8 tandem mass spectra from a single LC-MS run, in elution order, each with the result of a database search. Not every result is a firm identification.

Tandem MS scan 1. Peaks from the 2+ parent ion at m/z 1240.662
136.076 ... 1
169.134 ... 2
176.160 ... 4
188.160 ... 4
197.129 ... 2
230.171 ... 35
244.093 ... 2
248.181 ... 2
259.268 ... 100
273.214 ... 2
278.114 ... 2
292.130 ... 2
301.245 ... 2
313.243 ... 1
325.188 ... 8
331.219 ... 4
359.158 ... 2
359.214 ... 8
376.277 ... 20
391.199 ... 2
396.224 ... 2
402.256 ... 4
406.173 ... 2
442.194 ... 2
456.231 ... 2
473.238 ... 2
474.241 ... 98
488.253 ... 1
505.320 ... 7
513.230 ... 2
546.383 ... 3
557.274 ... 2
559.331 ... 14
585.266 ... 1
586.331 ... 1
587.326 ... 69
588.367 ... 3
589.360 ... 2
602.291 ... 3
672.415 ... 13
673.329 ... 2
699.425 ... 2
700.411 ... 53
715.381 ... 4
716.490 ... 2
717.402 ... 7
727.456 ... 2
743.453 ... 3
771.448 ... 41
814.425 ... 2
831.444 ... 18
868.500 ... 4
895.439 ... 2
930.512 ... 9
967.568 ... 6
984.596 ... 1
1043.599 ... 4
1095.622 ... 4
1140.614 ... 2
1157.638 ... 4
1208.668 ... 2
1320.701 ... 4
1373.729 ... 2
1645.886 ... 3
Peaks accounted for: {"136.076": "Imm-Y", "169.134": "int. PV-CO", "197.129": "int. PV", "230.171": "cleaved tag", "244.093": "int. NE", "278.114": "int. YN", "292.130": "int. QY", "325.188": "int. PVQ", "331.219": "a1", "359.214": "b1", "376.277": "y1", "391.199": "int. VQY", "396.224": "int. APVQ", "406.173": "int. QYN", "456.231": "b2-H2O", "474.241": "b2", "488.253": "int. PVQY", "505.320": "y2", "559.331": "a3", "587.326": "b3", "602.291": "int. PVQYN", "672.415": "a4", "700.411": "b4", "715.381": "int. PVQYNL", "717.402": "y4-CH4SO", "743.453": "a5", "771.448": "b5", "831.444": "y5-CH4SO", "868.500": "b6", "895.439": "y5", "930.512": "y6-CH4SO", "967.568": "b7", "1043.599": "y7-CH4SO", "1095.622": "b8", "1157.638": "y8-CH4SO", "1320.701": "y9-CH4SO"}
Sequence: [+229.1629]-EDLIAPVQYNLVNEM[+15.9949]EK[+229.1629] picked at isotope +1 [80%]; else [+229.1629]-EDLIAPVQYN[+0.9840]LVNEM[+15.9949]EK[+229.1629] [15%]
Protein: Uncharacterized acyl--CoA ligase YtcI (ytcI, C0SPB0) | Residues: 5-21 | Neutral mass: 2479.309 Da (M+1 peak)

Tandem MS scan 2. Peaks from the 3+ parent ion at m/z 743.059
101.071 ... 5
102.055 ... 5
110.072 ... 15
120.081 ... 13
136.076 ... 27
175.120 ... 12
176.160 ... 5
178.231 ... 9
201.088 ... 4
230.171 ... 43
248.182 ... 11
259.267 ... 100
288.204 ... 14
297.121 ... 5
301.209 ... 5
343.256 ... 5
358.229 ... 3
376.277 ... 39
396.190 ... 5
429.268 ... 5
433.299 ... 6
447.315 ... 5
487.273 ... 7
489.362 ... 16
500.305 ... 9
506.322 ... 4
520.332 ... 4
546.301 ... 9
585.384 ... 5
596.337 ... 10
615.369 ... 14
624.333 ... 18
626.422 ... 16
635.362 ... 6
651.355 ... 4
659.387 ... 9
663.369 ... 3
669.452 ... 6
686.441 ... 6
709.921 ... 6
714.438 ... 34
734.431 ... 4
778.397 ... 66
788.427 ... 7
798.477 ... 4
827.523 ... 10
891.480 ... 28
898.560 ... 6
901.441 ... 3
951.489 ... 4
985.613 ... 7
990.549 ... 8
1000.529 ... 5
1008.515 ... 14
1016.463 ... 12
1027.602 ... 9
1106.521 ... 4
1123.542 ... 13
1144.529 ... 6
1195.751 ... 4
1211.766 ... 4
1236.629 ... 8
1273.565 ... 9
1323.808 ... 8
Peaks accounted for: {"101.071": "Imm-Q", "102.055": "Imm-E", "136.076": "Imm-Y", "175.120": "y1", "230.171": "cleaved tag", "288.204": "y2", "301.209": "b1", "429.268": "b2", "500.305": "b3", "546.301": "y6", "659.387": "y7", "663.369": "b4", "778.397": "b5", "788.427": "y8", "891.480": "b6", "951.489": "y9", "990.549": "b7", "1008.515": "y10", "1106.521": "y11-NH3", "1123.542": "y11", "1236.629": "y12"}
Sequence: [+229.1629]-AQAYDLVLN[+0.9840]GYELGGGSIR picked at isotope +1 [90%]
Monoisotopic mass: 2225.1531 Da | Protein: Aspartate--tRNA(Asp/Asn) ligase (aspS, O32038) | Residues: 474-492 | Neutral mass: 2226.155 Da (M+1 peak)

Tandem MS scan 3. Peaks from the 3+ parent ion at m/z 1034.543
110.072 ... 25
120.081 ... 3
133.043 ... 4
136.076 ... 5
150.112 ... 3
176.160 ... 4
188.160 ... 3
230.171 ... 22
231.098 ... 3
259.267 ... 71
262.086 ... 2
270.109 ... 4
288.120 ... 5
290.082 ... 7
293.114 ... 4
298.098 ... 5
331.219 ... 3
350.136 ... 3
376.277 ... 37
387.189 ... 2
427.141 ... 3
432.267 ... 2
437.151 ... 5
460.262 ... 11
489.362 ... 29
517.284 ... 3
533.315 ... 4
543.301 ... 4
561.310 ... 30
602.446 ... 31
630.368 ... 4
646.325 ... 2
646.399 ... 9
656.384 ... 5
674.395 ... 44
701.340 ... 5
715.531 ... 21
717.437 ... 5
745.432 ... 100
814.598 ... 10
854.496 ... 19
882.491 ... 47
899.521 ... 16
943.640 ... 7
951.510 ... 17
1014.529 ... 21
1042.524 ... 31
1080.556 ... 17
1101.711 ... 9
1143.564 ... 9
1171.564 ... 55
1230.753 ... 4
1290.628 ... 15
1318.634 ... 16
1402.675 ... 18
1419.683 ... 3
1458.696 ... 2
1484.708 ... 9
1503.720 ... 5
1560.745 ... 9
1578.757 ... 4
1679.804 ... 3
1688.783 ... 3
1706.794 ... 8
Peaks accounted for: {"110.072": "Imm-H", "120.081": "Imm-F", "133.043": "Imm-C(cam)", "136.076": "Imm-Y", "230.171": "cleaved tag", "231.098": "int. ET", "262.086": "int. C[+57.0215]E-CO", "270.109": "int. TGE-H2O", "288.120": "int. TGE", "290.082": "int. C[+57.0215]E", "293.114": "int. EY", "298.098": "int. HC[+57.0215]", "331.219": "b1", "350.136": "int. GEY", "376.277": "y1", "387.189": "int. GTEV", "427.141": "int. HC[+57.0215]E", "432.267": "a2", "437.151": "int. C[+57.0215]EF", "460.262": "b2", "489.362": "y2", "533.315": "a3", "543.301": "b3-H2O", "561.310": "b3", "602.446": "y3", "646.399": "a4", "656.384": "b4-H2O", "674.395": "b4", "701.340": "b10-H2O++", "715.531": "y4", "717.437": "a5", "745.432": "b5", "814.598": "y5", "854.496": "a6", "882.491": "b6", "943.640": "y6", "1014.529": "a7", "1042.524": "b7", "1101.711": "y8", "1143.564": "a8", "1171.564": "b8", "1230.753": "y9", "1318.634": "b9", "1419.683": "b10", "1688.783": "b13-H2O", "1706.794": "b13"}
Sequence: [+229.1629]-TETIAHC[+57.0215]EFTTGEYEGTEVILLK[+229.1629] picked at isotope +2 [99%]
Monoisotopic mass: 3098.5888 Da | Protein: 5'-methylthioadenosine/S-adenosylhomocysteine nucleosidase (mtnN, O32028) | Residues: 25-47 | Neutral mass: 3100.607 Da (M+2 peak)

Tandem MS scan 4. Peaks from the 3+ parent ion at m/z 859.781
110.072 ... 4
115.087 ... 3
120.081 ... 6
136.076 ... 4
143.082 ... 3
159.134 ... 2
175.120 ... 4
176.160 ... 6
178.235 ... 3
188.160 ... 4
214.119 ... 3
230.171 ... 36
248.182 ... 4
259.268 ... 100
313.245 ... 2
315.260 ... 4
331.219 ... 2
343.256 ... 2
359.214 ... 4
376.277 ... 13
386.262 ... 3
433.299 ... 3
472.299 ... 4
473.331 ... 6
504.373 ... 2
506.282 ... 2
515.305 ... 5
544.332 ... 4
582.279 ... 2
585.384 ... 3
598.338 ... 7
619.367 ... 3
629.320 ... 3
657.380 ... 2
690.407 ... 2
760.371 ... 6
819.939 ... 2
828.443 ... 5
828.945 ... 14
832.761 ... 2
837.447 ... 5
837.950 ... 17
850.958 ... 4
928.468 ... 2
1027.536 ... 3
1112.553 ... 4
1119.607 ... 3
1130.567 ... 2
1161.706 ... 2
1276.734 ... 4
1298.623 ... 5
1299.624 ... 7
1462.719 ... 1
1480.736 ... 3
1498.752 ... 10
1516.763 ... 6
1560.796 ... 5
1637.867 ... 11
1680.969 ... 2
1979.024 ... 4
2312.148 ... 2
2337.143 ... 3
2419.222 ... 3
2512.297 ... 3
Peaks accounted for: {"120.081": "Imm-F", "136.076": "Imm-Y", "175.120": "y1", "230.171": "cleaved tag", "515.305": "b3", "598.338": "y4", "657.380": "b5", "1161.706": "b7", "1276.734": "b8", "1299.624": "y10"}
Sequence: [+229.1629]-GLDAAFK[+229.1629]DEQETVDFYLR picked at isotope +2 [60%]
Neutral mass: 2576.321 Da (M+2 peak)

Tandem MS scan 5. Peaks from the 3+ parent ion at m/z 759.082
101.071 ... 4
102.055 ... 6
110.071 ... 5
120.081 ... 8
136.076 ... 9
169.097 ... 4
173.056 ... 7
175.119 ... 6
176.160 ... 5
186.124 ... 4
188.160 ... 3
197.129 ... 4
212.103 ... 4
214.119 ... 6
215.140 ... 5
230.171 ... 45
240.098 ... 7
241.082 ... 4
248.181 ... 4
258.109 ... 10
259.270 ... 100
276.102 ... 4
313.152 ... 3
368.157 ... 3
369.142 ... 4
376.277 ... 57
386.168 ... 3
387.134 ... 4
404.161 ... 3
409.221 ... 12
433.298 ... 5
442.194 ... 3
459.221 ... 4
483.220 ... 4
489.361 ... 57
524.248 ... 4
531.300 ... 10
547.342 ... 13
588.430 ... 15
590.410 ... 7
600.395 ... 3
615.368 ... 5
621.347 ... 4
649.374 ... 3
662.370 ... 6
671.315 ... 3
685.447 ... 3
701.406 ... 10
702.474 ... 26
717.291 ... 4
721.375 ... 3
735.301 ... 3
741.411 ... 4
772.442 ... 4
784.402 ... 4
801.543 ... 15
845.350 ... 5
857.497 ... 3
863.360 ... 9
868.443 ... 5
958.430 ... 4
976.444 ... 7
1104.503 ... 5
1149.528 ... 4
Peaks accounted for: {"101.071": "Imm-Q", "102.055": "Imm-E", "230.171": "cleaved tag", "313.152": "b4-H2O", "368.157": "int. QQE-H2O", "376.277": "y1", "386.168": "int. QQE", "404.161": "int. QM[+15.9949]Q", "442.194": "b5-H2O", "489.361": "y2", "588.430": "y3", "685.447": "y4-NH3", "702.474": "y4", "717.291": "b7-H2O", "735.301": "b7", "801.543": "y5", "845.350": "b8-H2O", "863.360": "b8", "958.430": "b9-H2O", "976.444": "b9", "1104.503": "b10"}
Sequence: TGTAEQM[+15.9949]QIQQEIVNVLK[+229.1629] [99%]
Monoisotopic mass: 2274.2092 Da | Protein: Iron-sulfur cluster carrier protein (salA, P50863) | Residues: 50-67 | Neutral mass: 2274.224 Da

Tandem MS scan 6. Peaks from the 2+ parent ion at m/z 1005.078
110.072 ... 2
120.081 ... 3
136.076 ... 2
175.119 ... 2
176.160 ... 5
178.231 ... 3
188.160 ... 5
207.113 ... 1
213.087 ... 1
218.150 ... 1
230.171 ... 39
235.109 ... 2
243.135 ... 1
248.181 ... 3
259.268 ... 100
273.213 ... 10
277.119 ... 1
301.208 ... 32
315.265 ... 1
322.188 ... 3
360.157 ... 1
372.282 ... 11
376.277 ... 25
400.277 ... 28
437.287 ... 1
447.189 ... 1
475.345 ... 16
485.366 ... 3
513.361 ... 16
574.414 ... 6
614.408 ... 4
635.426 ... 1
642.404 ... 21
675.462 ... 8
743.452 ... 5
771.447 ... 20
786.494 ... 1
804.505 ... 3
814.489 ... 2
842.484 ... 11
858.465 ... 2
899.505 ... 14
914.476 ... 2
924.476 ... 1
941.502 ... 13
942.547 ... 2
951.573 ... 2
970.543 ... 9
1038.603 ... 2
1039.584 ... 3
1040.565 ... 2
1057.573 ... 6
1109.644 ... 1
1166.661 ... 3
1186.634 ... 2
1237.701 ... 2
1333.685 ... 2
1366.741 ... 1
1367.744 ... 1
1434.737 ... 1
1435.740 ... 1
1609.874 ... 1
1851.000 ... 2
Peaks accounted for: {"120.081": "Imm-F", "207.113": "int. SF-CO", "230.171": "cleaved tag", "235.109": "int. SF", "243.135": "int. LE", "273.213": "a1", "277.119": "int. FE", "301.208": "b1", "372.282": "a2", "376.277": "y1", "400.277": "b2", "475.345": "y2", "485.366": "a3", "513.361": "b3", "574.414": "y3", "614.408": "a4", "642.404": "b4", "675.462": "y4", "743.452": "a5", "771.447": "b5", "786.494": "y5-H2O", "804.505": "y5", "814.489": "a6", "842.484": "b6", "899.505": "b7", "942.547": "a8", "951.573": "y6", "970.543": "b8", "1038.603": "y7", "1057.573": "b9", "1109.644": "y8", "1166.661": "y9", "1186.634": "b10-H2O", "1237.701": "y10", "1333.685": "b11", "1366.741": "y11", "1367.744": "y11 13C", "1434.737": "b12", "1435.740": "b12 13C"}
Sequence: [+229.1629]-AVLEEAGASFETVVK[+229.1629] picked at isotope +1 [99%]
Monoisotopic mass: 2007.1294 Da | Protein: 2-iminobutanoate/2-iminopropanoate deaminase (ridA, P37552) | Residues: 59-73 | Neutral mass: 2008.141 Da (M+1 peak)

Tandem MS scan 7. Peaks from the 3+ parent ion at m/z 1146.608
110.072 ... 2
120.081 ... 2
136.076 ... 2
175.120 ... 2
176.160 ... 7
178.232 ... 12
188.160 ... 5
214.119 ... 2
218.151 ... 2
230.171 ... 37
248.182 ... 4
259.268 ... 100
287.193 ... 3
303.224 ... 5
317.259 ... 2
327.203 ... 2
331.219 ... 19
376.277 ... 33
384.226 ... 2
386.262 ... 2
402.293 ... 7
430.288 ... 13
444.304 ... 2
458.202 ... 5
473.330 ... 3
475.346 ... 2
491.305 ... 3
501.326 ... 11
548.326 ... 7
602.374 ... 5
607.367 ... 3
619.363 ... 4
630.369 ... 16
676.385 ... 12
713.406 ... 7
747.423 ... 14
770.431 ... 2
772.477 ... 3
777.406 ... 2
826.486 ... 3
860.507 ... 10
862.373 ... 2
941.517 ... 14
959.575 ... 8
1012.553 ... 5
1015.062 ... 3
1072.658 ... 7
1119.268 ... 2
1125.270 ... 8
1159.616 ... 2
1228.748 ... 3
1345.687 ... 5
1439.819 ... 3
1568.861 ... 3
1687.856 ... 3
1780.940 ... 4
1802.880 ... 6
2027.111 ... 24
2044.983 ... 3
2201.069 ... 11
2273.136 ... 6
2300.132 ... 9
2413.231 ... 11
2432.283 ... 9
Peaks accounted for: {"120.081": "Imm-F", "214.119": "int. NV", "230.171": "cleaved tag", "303.224": "a1", "331.219": "b1", "376.277": "y1", "402.293": "a2", "430.288": "b2", "458.202": "int. DARD", "473.330": "a3", "491.305": "y2", "501.326": "b3", "548.326": "y3", "602.374": "a4", "619.363": "y4", "630.369": "b4", "676.385": "y5", "713.406": "b5-CH4SO", "747.423": "y6", "777.406": "b5", "826.486": "b6-CH4SO", "860.507": "y7", "941.517": "b7-CH4SO", "959.575": "y8", "1012.553": "b8-CH4SO", "1072.658": "y9", "1159.616": "b9-CH4SO", "1228.748": "y11", "1345.687": "b11-CH4SO", "1687.856": "b14-CH4SO", "1802.880": "b15-CH4SO", "2027.111": "y18", "2044.983": "b17-CH4SO", "2201.069": "b19-CH4SO", "2300.132": "b20-CH4SO", "2413.231": "b21-CH4SO"}
Sequence: [+229.1629]-TVAEM[+15.9949]IDAFADARDDQNVGVIVLAGAGDK[+229.1629] picked at isotope +2 [70%]; else [+229.1629]-TVAEM[+15.9949]IDAFADARDDQN[+0.9840]VGVIVLAGAGDK[+229.1629] picked at isotope +1 [20%]; else [+229.1629]-TVAEM[+15.9949]IDAFADARDDQ[+0.9840]NVGVIVLAGAGDK[+229.1629] picked at isotope +1 [5%]
Protein: 1,4-dihydroxy-2-naphthoyl-CoA synthase (menB, P23966) | Residues: 39-67 | Neutral mass: 3436.802 Da (M+2 peak)

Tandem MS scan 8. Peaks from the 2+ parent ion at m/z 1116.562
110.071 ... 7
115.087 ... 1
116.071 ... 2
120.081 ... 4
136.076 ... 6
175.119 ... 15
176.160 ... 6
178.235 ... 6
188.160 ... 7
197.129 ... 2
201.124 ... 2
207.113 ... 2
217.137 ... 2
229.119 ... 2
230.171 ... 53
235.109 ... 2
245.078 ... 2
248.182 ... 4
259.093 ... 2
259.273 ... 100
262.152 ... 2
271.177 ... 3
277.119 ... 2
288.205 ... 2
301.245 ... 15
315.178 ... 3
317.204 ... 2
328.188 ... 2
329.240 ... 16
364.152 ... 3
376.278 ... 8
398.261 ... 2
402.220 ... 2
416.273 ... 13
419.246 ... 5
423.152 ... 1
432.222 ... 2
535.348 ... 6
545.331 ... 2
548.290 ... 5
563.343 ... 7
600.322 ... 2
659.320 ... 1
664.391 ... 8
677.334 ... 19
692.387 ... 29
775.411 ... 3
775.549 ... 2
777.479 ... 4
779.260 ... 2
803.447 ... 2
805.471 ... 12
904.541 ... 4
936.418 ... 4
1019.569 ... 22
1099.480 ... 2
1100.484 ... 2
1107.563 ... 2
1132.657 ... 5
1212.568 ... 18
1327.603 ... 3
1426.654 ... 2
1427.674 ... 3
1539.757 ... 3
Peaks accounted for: {"120.081": "Imm-F", "136.076": "Imm-Y", "175.119": "y1", "201.124": "int. DL-CO", "207.113": "int. SF-CO", "229.119": "int. DL", "230.171": "cleaved tag", "235.109": "int. SF", "245.078": "int. DE", "259.093": "int. EE", "271.177": "y2-NH3", "277.119": "int. FE", "288.205": "y2", "301.245": "a1", "328.188": "int. IVD", "329.240": "b1", "364.152": "int. SFE", "398.261": "b2-H2O", "402.220": "y3-NH3", "416.273": "b2", "419.246": "y3", "423.152": "int. YGSD", "535.348": "a3", "545.331": "b3-H2O", "548.290": "y4", "563.343": "b3", "659.320": "y5-H2O", "664.391": "a4", "677.334": "y5", "692.387": "b4", "777.479": "a5", "805.471": "b5", "904.541": "b6", "936.418": "y8", "1019.569": "b7", "1099.480": "y9", "1100.484": "y9 13C", "1107.563": "p-NH3++", "1132.657": "b8", "1212.568": "y10", "1327.603": "y11", "1426.654": "y12", "1539.757": "y13"}
Sequence: [+229.1629]-VSFEIVDLYGSDEEMLR picked at isotope +1 [99%]
Monoisotopic mass: 2230.1030 Da | Protein: Surfactin synthase subunit 2 (srfAB, Q04747) | Residues: 3195-3211 | Neutral mass: 2231.109 Da (M+1 peak)

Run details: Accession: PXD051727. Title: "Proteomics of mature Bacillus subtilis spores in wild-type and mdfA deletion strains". The sample material stems from Bacillus subtilis PY79. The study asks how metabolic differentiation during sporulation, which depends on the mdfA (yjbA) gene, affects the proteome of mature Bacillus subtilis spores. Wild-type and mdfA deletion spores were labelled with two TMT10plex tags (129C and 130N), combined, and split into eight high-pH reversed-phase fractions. Recorded for this sample: strain: PY79; material: mature spores; extract: high pH reversed-phase peptide fraction; fraction: 3. The protein sample was treated with trypsin for digestion. Instrument for these spectra: Orbitrap Fusion.